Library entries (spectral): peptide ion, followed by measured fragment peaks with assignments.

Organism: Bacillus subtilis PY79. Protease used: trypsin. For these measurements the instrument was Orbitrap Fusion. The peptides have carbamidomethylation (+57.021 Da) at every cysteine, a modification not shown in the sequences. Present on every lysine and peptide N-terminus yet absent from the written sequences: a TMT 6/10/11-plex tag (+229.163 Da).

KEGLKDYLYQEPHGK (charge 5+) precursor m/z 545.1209
110.071 <5%> immonium H
136.076 <9%> immonium Y
207.124 <3%> int. PH-CO
230.171 <10%> intact tag
235.119 <4%> int. PH
249.160 <2%>
259.266 <51%>
292.130 <2%> int. YQ
376.277 <4%> y1
433.298 <36%> y2
570.357 <32%> y3
580.341 <16%>
649.399 <3%> y4-H2O
667.410 <25%> y4
716.470 <3%> b2
778.443 <4%> y5-H2O
931.585 <11%>
1085.709 <3%>
1103.717 <3%>
1200.734 <24%>
1243.836 <7%> b5
1261.847 <9%>
1286.878 <8%>
1358.863 <100%> b6
1363.799 <3%>
1476.887 <5%>
1493.931 <2%> a7
1521.926 <45%> b7
1607.016 <14%> a8
1635.012 <39%> b8
1639.947 <5%>
1768.006 <4%>
1770.079 <13%> a9
1798.077 <28%> b9
1815.100 <9%>
1897.053 <3%>
1898.140 <8%> a10
1926.134 <16%> b10
2055.174 <11%> b11
2564.450 <7%>
Chance of being right: 99%

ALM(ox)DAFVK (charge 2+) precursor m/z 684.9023
120.081 <3%> immonium F
176.160 <5%>
188.160 <3%>
230.171 <28%> intact tag
248.181 <6%>
259.264 <100%>
273.213 <10%> a1
301.208 <16%> b1
376.276 <21%> y1
386.297 <8%> a2
414.292 <12%> b2
475.345 <9%> y2
497.330 <3%> b3-CH4SO
558.346 <4%>
574.323 <7%>
612.356 <21%> b4-CH4SO
622.413 <7%> y3
667.352 <2%>
676.353 <3%> b4
693.451 <18%> y4
747.392 <2%> b5
762.473 <2%>
802.471 <3%>
808.478 <6%> y5
830.462 <13%> b6-CH4SO
891.516 <9%> y6-CH4SO
929.529 <7%> b7-CH4SO
990.540 <3%>
1004.598 <7%> y7-CH4SO
1075.637 <5%>
1076.609 <17%>
1129.649 <3%>
1146.667 <39%>
1210.689 <3%>
1234.722 <10%>
1260.724 <5%>
1304.800 <89%>
1329.748 <5%>
1353.776 <5%>
1430.794 <3%>
Chance of being right: 99%

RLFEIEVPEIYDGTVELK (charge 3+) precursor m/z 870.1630
110.071 <11%>
120.081 <12%> immonium F
136.076 <12%> immonium Y
175.119 <4%>
176.160 <4%>
199.108 <4%>
227.103 <8%>
230.171 <32%> intact tag
248.181 <17%>
259.268 <100%>
376.277 <22%> y1
447.314 <10%>
489.361 <9%> y2
495.806 <4%>
513.361 <5%>
612.430 <8%>
618.405 <7%> y3
624.860 <4%> y9-H2O 2+
647.431 <8%>
711.499 <5%>
775.468 <7%> b4
863.506 <9%>
875.542 <5%> y6
945.511 <5%>
990.592 <4%>
1017.596 <25%> b6
1074.656 <4%>
1089.674 <6%>
1116.662 <5%> b7
1117.665 <19%>
1120.655 <4%>
1213.723 <4%> b8
1230.751 <4%>
1315.769 <8%>
1342.759 <18%> b9
1359.792 <10%>
1459.834 <6%>
1470.825 <7%>
1487.851 <11%>
2434.345 <5%>
Chance of being right: 99%